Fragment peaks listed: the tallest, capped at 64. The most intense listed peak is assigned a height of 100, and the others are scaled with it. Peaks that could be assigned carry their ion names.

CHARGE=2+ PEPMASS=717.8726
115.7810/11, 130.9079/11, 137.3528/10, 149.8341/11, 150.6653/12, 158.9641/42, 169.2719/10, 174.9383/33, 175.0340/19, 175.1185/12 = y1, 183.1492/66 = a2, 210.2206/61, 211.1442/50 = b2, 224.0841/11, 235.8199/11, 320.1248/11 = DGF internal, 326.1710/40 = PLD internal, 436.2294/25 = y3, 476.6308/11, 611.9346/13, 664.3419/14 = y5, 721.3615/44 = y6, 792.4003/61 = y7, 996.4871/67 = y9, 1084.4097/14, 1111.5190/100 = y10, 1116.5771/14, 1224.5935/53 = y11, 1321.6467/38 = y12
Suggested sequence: LPLDGFAGIDNFR
Match confidence: 0.99
Formula: C66H99N17O19
Precursor error: +0.2 ppm
Bond coverage: 9 of 12
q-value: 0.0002
Species: Nitrososphaera viennensis

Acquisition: Species sampled: Nitrososphaera viennensis EN76. Enzymatic digestion was performed using trypsin. Run on Q Exactive HF. Note that fragments of known charge are reported as if singly charged.